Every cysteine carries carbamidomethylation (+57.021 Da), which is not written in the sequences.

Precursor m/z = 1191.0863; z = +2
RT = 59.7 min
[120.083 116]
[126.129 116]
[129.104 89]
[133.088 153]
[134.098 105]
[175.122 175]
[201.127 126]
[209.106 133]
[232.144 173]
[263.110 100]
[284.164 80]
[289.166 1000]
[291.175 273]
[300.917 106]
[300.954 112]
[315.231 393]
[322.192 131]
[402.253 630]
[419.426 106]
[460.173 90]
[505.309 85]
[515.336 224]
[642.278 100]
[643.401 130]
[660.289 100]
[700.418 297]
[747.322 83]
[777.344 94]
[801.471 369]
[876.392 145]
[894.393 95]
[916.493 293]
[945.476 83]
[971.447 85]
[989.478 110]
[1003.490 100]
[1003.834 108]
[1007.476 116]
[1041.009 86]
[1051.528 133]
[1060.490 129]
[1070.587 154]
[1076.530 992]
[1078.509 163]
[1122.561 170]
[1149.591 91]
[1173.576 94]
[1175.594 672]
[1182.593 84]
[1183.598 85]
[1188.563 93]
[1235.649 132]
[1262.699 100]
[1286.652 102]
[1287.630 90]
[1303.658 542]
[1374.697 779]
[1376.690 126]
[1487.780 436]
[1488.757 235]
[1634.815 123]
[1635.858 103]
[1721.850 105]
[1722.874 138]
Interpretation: VTTGN(+0.98)GESFLAQVCDTGGAIIGGR, fairly high
Formula: C99H161N29O37S
Error: +10.6 ppm
Matched intensity: 68%
Cleavages seen: 17 of 23
Taxon: Carnobacterium maltaromaticum
Measured neutral mass: 2380.158 Da
Fragment matches: 120.083 imm. F, 175.122 y(1)+, 201.127 b(2)+, 232.144 y(2)+, 284.164 b(3)-H2O+, 289.166 y(3)+, 402.253 y(4)+, 515.336 y(5)+, 642.278 b(7)-H2O+, 643.401 y(7)+, 660.289 b(7)+, 700.418 y(8)+, 747.322 b(8)+, 801.471 y(9)+, 876.392 b(9)-H2O+, 894.393 b(9)+, 916.493 y(10)+, 945.476 y(19)-H2O++, 989.478 b(10)-H2O+, 1003.490 y(20)-NH3++, 1007.476 b(10)+, 1060.490 b(11)-H2O+, 1076.530 y(11)+, 1078.509 b(11)+, 1175.594 y(12)+, 1182.593 parent-NH3++, 1188.563 b(12)-H2O+, 1286.652 y(13)-NH3+, 1287.630 b(13)-H2O+, 1303.658 y(13)+, 1374.697 y(14)+, 1487.780 y(15)+, 1721.850 y(17)+

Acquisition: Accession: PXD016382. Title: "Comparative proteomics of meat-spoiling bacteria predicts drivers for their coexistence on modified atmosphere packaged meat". Sample details: material: bacterial cells; medium: meat simulation medium; time: exponential growth phase. The protease used was trypsin. The instrument in this experiment was Q Exactive HF-X; ions were fragmented by HCD.